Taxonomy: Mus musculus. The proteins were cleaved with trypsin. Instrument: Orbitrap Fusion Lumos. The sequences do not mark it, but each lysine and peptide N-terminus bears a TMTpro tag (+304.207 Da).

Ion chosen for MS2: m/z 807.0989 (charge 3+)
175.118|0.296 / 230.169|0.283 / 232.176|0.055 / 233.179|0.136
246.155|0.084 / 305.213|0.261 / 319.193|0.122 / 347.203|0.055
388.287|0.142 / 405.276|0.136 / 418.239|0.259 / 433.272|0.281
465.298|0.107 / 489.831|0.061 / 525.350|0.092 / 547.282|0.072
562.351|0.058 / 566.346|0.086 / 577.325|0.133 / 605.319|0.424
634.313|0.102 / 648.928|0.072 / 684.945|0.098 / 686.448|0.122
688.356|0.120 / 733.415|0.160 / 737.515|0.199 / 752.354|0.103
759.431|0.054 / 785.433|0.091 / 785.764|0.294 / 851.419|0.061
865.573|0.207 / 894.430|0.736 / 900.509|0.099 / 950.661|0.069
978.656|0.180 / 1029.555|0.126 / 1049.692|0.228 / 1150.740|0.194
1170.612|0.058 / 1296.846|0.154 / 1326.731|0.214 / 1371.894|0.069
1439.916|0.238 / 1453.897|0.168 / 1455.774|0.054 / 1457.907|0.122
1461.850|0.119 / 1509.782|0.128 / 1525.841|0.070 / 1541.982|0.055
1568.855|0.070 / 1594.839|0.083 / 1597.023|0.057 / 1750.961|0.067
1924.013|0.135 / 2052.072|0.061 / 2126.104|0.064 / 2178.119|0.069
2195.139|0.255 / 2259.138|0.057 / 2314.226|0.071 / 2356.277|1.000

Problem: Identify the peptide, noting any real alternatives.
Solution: QGDM(ox)VLEKPYSEATAR
Confidence in the match: near certain

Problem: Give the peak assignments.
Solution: 175.118 y1+, 246.155 y2+, 305.213 tag ion, 347.203 y3+, 405.276 a1+, 418.239 y4+, 433.272 b1+, 547.282 y5+, 577.325 a3+, 605.319 b3+, 634.313 y6+, 688.356 b4-CH4SO+, 752.354 b4+, 785.764 precursor-CH4SO+++, 851.419 b5+, 894.430 y8+, 900.509 b6-CH4SO+, 1029.555 b7-CH4SO+, 1326.731 y9+, 1455.774 y10+, 1461.850 b8-CH4SO+, 1525.841 b8+, 1568.855 y11+, 1750.961 y13-CH4SO+

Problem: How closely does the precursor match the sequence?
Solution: m/z calculated: 807.0976. Resulting error: +1.6 ppm.

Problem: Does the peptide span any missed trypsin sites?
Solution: Missed sites: 0.

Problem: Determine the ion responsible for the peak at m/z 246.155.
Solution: The peak at m/z 246.155 is the ion y2+, which here means the last 2 residues (AR), charge 1+.

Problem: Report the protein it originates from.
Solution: Mitochondrial inner membrane m-AAA protease component AFG3L2 (Afg3l2, Q8JZQ2), residues 679 to 694.